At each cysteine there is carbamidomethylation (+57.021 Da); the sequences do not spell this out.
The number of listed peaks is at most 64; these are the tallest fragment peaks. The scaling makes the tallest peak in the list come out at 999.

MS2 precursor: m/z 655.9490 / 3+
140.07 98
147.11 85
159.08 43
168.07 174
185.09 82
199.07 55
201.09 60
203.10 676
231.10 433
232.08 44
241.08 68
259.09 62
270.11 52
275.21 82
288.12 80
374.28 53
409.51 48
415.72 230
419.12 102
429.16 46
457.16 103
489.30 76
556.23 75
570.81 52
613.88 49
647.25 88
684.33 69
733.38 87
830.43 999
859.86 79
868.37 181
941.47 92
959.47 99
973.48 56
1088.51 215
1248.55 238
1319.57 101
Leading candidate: TEESAEACEEPEDDVKK [almost certain, 99%]
PTMs: only the fixed ones | Molecular formula: C78H124N20O37S | Mass error: +4.8 ppm | Bonds covered: 11 of 16 | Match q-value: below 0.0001 | Protein: ATP-dependent RNA helicase DDX18 (Ddx18, Q8K363) | Residues: 131-147 | Taxon: Mus musculus | Measured neutral mass: 1964.825 Da | Order not fixed by the main ion series: T1-E2, E3-E6, E12-D13
Fragment ions: 147.11 = y1, 159.08 = SA internal, 201.09 = AE internal, 203.10 = a2, 231.10 = b2, 232.08 = AC internal, 241.08 = EE-H2O internal, 259.09 = EE internal, 270.11 = ESA-H2O internal, 275.21 = y2, 288.12 = ESA internal, 374.28 = y3, 415.72 = y7^2+, 419.12 = CEE internal, 429.16 = b4-H2O, 457.16 = PEDD internal, 489.30 = y4, 556.23 = PEDDV internal, 647.25 = b6, 733.38 = y6, 830.43 = y7, 859.86 = y15-NH3^2+, 868.37 = y15^2+, 941.47 = y8-H2O, 959.47 = y8, 1088.51 = y9, 1248.55 = y10, 1319.57 = y11

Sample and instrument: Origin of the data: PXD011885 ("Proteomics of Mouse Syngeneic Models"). Biological source: Mus musculus. Sample conditions: strain: EL4; tumor type: T cell lymphoma; extract: membrane-enriched fraction. Proteins were subjected to digestion with trypsin. The instrument in this experiment was Q Exactive; ions were fragmented by HCD.